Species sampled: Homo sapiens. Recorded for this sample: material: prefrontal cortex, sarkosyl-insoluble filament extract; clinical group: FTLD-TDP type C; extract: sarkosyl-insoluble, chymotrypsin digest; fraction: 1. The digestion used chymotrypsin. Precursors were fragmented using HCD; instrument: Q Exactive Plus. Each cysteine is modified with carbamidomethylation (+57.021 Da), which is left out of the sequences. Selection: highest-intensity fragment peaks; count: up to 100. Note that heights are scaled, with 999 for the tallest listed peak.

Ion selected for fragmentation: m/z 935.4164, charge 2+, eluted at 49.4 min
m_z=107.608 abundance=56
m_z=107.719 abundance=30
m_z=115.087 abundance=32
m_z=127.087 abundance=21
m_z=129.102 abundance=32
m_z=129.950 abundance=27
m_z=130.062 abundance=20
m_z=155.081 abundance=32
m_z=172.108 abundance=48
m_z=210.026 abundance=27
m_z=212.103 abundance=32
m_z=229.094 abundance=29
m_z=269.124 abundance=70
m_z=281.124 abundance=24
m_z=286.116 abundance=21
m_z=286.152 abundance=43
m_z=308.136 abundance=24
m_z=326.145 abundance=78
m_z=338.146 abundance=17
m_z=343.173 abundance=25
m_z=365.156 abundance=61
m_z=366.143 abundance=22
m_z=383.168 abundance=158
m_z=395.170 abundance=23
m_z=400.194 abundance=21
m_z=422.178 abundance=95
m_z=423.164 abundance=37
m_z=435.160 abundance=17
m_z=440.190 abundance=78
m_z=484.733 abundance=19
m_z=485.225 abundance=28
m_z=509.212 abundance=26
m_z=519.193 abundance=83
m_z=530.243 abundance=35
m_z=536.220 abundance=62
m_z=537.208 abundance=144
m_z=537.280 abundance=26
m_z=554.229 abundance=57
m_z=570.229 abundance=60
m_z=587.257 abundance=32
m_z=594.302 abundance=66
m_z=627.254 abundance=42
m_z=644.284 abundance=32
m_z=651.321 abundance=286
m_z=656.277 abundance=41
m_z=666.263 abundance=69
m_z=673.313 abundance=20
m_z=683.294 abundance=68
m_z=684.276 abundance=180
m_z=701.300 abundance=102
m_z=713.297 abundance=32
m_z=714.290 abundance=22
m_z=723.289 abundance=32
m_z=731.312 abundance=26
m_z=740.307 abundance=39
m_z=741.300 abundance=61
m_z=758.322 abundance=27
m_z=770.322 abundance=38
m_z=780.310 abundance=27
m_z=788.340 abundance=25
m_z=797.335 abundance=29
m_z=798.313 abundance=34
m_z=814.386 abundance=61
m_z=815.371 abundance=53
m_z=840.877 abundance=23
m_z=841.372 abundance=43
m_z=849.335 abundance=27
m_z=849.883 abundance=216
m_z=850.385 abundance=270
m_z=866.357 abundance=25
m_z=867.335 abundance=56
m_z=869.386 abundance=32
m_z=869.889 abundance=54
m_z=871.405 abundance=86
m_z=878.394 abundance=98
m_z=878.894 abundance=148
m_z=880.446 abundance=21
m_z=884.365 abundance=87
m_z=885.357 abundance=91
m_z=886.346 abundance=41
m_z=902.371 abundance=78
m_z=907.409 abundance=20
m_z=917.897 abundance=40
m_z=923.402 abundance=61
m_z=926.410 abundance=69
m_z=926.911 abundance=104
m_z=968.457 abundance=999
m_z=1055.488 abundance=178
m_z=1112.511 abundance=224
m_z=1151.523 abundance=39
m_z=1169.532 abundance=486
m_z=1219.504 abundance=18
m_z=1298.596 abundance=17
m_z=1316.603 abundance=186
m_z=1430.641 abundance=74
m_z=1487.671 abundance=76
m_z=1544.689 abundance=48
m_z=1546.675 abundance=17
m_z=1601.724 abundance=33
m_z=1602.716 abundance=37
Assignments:
537.28: y5
594.30: y6
651.32: y7
814.39: y8
871.41: y9
968.46: y10
1055.49: y11
1112.51: y12
1169.53: y13
1316.60: y14
1430.64: y15
1487.67: y16
1544.69: y17
1601.72: y18
849.88: y19 2+
878.39: y20 2+
269.12: b4
326.15: b5
383.17: b6
440.19: b7
554.23: b8
701.30: b9
758.32: b10
902.37: b12
1219.50: b15
1151.52: y13-H2O
1298.60: y14-H2O
840.88: y19-H2O 2+
841.37: y19-NH3 2+
869.39: y20-H2O 2+
869.89: y20-NH3 2+
308.14: b5-H2O
365.16: b6-H2O
422.18: b7-H2O
536.22: b8-H2O
537.21: b8-NH3
683.29: b9-H2O
684.28: b9-NH3
740.31: b10-H2O
741.30: b10-NH3
797.34: b11-H2O
798.31: b11-NH3
884.37: b12-H2O
885.36: b12-NH3
926.41: precursor-H2O 2+
926.91: precursor-NH3 2+
127.09: internal GP-CO
155.08: internal GP
212.10: internal GGP
229.09: internal GGN
286.12: internal GGGN
850.39: y19 2+ isotope
878.89: y20 2+ isotope
1602.72: y18 isotope
Peptide: GGGPGGGNFGGSPGYGGGR[+28.0313]GGY, probability 70% or anything else, probability 30%